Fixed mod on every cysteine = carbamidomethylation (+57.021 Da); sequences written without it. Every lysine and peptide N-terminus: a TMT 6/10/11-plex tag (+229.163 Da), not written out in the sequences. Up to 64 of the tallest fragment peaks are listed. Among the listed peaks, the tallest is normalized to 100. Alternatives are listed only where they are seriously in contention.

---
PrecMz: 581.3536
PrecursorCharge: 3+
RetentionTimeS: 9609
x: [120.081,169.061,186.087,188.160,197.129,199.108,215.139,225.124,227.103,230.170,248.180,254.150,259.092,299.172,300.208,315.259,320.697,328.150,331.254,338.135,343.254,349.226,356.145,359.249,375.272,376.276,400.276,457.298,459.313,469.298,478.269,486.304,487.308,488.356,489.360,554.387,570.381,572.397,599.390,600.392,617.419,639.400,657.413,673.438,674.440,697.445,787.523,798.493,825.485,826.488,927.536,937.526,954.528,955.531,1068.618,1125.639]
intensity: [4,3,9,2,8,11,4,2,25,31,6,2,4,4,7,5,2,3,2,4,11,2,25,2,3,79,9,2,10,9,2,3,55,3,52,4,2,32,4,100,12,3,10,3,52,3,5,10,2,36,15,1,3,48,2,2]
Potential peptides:
#1 LGSLPEEIGQLK [99%]
Modified residues: only the fixed ones | Elemental formula: C73[13C]8H138N16[15N]2O23 | Error: -0.1 ppm | Backbone bonds with an ion: 11 of 11 | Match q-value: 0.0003 | From protein: Leucine-rich repeat and calponin homology domain-containing protein 1 (LRCH1, Q9Y2L9) | Residues: 177-188
Interpreted peaks: {"y1 +K": 376.276, "y2 +L": 489.360, "y3 +Q": 617.419, "y4 +G": 674.440, "y5 +I": 787.523, "b1 +L": 343.254, "b2 +G": 400.276, "b3 +S": 487.308, "b4 +L": 600.392, "b5 +P": 697.445, "b6 +E": 826.488, "b7 +E": 955.531, "b8 +I": 1068.618, "b9 +G": 1125.639, "y1-NH3": 359.249, "y4-NH3": 657.413, "b3-H2O": 469.298, "b7-H2O": 937.526, "a1": 315.259, "a3": 459.313, "a4": 572.397, "a6": 798.493, "a7": 927.536, "internal GQ": 186.087, "internal PE-CO": 199.108, "internal PE": 227.103, "internal EE": 259.092, "internal IGQ": 299.172, "internal PEE-H2O": 338.135, "internal PEE": 356.145, "whole tag": 230.170}

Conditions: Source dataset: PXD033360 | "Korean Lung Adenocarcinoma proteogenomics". The sample analysed here came from Homo sapiens. Digestion was done with trypsin. Mass spectrometer Q Exactive, fragmentation HCD.